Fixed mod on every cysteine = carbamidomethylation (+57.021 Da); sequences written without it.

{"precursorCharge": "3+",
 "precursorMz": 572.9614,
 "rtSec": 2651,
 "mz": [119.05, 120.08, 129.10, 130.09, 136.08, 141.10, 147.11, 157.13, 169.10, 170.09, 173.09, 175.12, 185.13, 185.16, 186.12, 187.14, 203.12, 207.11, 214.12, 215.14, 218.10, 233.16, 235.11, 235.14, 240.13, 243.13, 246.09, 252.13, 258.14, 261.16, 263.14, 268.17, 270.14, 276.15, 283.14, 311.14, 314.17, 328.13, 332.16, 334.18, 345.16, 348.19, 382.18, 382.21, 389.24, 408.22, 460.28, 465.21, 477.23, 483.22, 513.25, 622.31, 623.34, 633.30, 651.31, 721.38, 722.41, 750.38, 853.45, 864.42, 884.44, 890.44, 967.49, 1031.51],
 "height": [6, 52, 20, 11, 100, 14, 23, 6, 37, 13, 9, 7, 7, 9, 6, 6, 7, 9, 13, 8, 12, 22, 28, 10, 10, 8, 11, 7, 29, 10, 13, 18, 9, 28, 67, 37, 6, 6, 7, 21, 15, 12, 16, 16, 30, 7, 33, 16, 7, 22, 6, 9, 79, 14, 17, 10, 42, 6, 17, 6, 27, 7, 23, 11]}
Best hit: YFATPAVNMVYALEK (99%)
Molecular formula: C81H121N17O22S
Source protein: Alanine--glyoxylate aminotransferase 1 (COPRO5265_1352, B5Y5X4)
Organism: Coprothermobacter proteolyticus
Precursor neutral mass: 1715.862 Da
Peaks accounted for: imm. F 120.08, y1-18 129.10, y1-17 130.09, imm. Y 136.08, int PA-28 141.10, y1 147.11, int AL-28 157.13, int PA 169.10, int AT 173.09, int AL 185.13, int VN-28 186.12, int YA-28 207.11, int VN 214.12, int LE-28 215.14, int NM-28 218.10, int YA 235.11, int VY-28 235.14, int LE 243.13, int NM 246.09, int ATP-18 252.13, y2-18 258.14, int VY 263.14, int PAV 268.17, int ATP 270.14, y2 276.15, a2 283.14, b2 311.14, int ALE 314.17, int VYA 334.18, int VNM 345.16, int YAL 348.19, b3 382.18, int PAVN 382.21, y3 389.24, y4 460.28, b4-18 465.21, int YALE 477.23, b4 483.22, int PAVNM 513.25, y5 623.34, b6-18 633.30, b6 651.31, y6 722.41, b7 750.38, y7 853.45, b8 864.42, y8 967.49
Probably mixed in: IFYVNWFR, 2+, precursor 572.80. Ions: y1 175.12, b2 261.16, y4 622.31, y5 721.38, y6 884.44, y7 1031.51

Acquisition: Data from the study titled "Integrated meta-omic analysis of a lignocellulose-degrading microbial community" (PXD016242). A cellulose-degrading, methane-producing microbial consortium (SEM1b) enriched from a biogas reactor was grown on spruce cellulose and sampled over its life cycle at eight time points in triplicate flasks. Metaproteomics, with metatranscriptomics and metabolomics, was used to estimate absolute protein and RNA levels and protein-to-RNA ratios per population over time. Experimental condition: organism: SEM1b microbial consortium (Ruminiclostridium thermocellum, Coprothermobacter proteolyticus, Methanothermobacter thermautotrophicus and others); material: cells from culture; medium: spruce cellulose medium; time: 13 h. Digestion enzyme: trypsin. The spectra come from Q Exactive, and fragmentation was by HCD.